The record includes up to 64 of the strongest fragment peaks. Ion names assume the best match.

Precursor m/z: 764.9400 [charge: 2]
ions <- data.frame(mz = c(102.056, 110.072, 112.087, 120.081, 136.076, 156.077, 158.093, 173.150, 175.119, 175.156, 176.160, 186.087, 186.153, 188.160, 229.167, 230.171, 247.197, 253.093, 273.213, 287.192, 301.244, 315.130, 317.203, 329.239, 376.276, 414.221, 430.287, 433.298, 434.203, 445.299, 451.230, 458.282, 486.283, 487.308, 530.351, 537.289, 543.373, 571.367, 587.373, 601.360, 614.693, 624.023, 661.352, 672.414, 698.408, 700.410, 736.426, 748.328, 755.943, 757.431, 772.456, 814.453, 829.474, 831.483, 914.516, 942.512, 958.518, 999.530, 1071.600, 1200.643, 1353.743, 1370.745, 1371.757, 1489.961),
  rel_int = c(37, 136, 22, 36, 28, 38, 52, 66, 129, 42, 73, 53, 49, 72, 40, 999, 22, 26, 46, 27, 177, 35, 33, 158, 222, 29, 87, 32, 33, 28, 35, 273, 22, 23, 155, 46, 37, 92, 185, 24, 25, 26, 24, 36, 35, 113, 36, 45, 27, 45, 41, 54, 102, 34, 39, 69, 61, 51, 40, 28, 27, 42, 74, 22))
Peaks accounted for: 102.056 is imm. E; 158.093 is internal GQ-28; 186.087 is internal GQ; 230.171 is whole tag; 301.244 is a1; 329.239 is b1; 376.276 is y1; 430.287 is a2; 433.298 is y2; 458.282 is b2; 530.351 is y3; 543.373 is a3; 571.367 is b3; 587.373 is y4; 672.414 is a4; 698.408 is y5-17; 700.410 is b4; 755.943 is precursor-18^2; 757.431 is b5; 772.456 is y6; 814.453 is b6; 829.474 is y7; 914.516 is a7; 942.512 is b7; 958.518 is y8; 999.530 is b8; 1071.600 is y9; 1200.643 is y10
Top candidate: [+229.1629]-VELEGGQGPGK[+229.1629] 0.99
Formula: C61[13C]8H115N15[15N]2O21 | Calculated monoisotopic mass: 1527.8663 Da | Share of listed intensity explained: 69% | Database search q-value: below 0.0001 | Taxon: Mus musculus | Measured neutral mass: 1527.865 Da | Stretches of unproven order: none

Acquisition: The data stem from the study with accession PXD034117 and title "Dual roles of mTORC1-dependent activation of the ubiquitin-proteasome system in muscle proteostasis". Organism: Mus musculus. Sample details: material: skeletal muscle. Enzymatic digestion was performed using trypsin. Data acquired on Q Exactive HF.